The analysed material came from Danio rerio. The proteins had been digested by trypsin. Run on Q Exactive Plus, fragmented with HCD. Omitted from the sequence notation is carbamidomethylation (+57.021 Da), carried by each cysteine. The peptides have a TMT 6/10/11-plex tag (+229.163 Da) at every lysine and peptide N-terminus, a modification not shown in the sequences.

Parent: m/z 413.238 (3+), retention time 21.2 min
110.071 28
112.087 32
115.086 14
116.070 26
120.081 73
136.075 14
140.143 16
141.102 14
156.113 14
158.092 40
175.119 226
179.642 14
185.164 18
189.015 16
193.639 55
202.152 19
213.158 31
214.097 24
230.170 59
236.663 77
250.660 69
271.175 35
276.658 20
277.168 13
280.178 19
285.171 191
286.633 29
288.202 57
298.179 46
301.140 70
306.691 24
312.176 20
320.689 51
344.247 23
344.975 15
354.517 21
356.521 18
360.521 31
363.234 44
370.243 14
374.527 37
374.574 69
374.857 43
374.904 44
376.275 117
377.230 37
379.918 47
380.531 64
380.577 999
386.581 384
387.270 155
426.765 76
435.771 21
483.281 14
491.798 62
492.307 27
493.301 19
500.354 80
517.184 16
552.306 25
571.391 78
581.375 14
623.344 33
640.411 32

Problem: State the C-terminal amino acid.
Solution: It is arginine (R).

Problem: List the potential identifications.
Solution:
1. RNS[+79.9663]AIVLR 99%

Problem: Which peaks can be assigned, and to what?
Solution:
- y1+, 175.119
- y2+, 288.202
- y3+, 387.270
- y4+, 500.354
- y5+, 571.391
- b1++, 193.639
- b2++, 250.660
- y1-NH3+, 158.092
- y2-NH3+, 271.175
- y3-NH3+, 370.243
- y6-H3PO4+, 640.411
- b3-H3PO4++, 285.171
- b4-H3PO4++, 320.689
- b5-H3PO4++, 377.230
- b6-H3PO4++, 426.765
- prec-H3PO4+++, 380.577
- int. IV-CO, 185.164
- int. IV, 213.158
- immonium R-NH3, 112.087
- tag ion, 230.170

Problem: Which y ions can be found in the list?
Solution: y1, y2, y3, y4 and y5.

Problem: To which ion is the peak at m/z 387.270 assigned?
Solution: The ion observed at m/z 387.270 is y3+. It represents the last 3 residues (VLR), charge 1+.

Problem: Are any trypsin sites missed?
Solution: Cleavage was missed after R1, for a total of 1.